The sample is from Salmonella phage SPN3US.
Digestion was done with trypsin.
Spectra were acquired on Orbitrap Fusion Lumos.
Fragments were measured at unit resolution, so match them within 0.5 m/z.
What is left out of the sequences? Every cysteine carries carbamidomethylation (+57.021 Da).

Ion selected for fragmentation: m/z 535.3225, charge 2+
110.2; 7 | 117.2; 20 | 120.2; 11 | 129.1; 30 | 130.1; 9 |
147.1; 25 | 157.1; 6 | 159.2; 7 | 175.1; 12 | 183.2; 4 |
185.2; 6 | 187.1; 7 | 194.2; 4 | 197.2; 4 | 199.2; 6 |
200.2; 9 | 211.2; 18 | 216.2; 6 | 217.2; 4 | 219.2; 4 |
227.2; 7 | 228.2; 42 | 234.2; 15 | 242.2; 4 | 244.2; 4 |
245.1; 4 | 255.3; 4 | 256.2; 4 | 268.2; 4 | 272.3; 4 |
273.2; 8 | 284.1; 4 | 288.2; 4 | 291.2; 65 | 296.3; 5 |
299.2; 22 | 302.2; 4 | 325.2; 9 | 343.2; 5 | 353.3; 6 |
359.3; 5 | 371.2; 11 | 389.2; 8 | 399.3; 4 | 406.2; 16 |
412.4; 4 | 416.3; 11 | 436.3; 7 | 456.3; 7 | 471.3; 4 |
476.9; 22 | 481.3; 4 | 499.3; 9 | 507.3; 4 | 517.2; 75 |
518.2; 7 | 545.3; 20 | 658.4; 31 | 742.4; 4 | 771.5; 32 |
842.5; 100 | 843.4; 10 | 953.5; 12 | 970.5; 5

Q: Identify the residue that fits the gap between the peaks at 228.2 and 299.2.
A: A difference of 71.0 is observed; it matches alanine (A), residue mass 71.0.

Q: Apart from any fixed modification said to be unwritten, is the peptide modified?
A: No modification to report.

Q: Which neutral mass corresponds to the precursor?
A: Taking the proton mass 1.00728 off the m/z and then multiplying by 2 gives 1068.630 Da.

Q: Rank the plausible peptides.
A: VQALLEQLR
Reliability: 99%

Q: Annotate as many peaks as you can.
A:
- 842.5: y7
- 228.2: b2
- 771.5: y6
- 658.4: y5
- 476.9: y8-H2O²⁺
- 299.2: b3
- 545.3: y4
- 211.2: b2-NH3
- 175.1: y1
- 953.5: y8-NH3
- 416.3: y3
- 843.4: y7 iso1
- 200.2: a2
- 273.2: y4²⁺
- 157.1: y1-H2O
- 970.5: y8
- 288.2: y2
- 399.3: y3-NH3
- 507.3: b5-H2O
- 412.4: b4

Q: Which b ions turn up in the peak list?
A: b2, b3 and b4.

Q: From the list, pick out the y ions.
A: y1, y2, y3, y4, y5, y6, y7 and y8.

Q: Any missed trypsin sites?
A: None.

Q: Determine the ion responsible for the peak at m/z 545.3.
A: Identity of m/z 545.3: y4 - the last 4 residues (EQLR), charge 1+.